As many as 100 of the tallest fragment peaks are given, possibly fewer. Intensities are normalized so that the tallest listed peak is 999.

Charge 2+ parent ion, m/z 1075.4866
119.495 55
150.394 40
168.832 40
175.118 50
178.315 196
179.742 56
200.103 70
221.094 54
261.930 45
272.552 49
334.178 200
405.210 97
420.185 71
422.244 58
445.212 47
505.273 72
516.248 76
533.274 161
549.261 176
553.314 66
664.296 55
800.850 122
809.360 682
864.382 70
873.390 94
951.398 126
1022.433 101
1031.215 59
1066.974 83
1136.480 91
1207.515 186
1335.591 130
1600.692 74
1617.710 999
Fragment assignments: y1 +R 175.118, y4 +GWM 549.261, y5 +D 664.296, y8 +TGE 951.398, y9 +A 1022.433, y10 +N 1136.480, y11 +A 1207.515, y12 +Q 1335.591, y15 +PGQ 1617.710, y15++ 809.360, y16++ +Q 873.390, b2 +YG 221.094, b3 +I 334.178, b4 +A 405.210, b5 +Q 533.274, y15-NH3 1600.692, y15-NH3++ 800.850, y16-H2O++ 864.382, b5-NH3 516.248, p-NH3++ 1066.974, internal AQ 200.103
Proposed sequence: YGIAQPGQQANATGEDGWMR
Posterior probability: 99%
PTMs: none | Formula: C91H136N28O31S | Precursor mass error: -2.8 ppm | Intensity explained: 81% | Backbone bonds with an ion: 12 of 19 | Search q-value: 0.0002 | Protein: Mediator of RNA polymerase II transcription subunit 14 (FGENESH: predicted gene_3.513, A0A0K3CG79) | Taxon: Rhodotorula toruloides | Order not fixed by the main ion series: Y1-G2, P6-Q8, T13-E15, G17-M19

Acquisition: Organisms in this study: Yarrowia lipolytica and Rhodotorula toruloides. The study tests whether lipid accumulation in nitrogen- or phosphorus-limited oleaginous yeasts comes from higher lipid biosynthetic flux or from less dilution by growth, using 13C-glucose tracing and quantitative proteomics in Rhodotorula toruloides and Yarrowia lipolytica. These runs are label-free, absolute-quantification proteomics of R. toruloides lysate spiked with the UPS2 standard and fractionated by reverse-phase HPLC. Conditions of this sample: strain: IFO0880; material: cells; method: label-free data-dependent acquisition, Orbitrap Fusion Lumos. Peptides were generated by digestion with trypsin. Peptide fragmentation: HCD.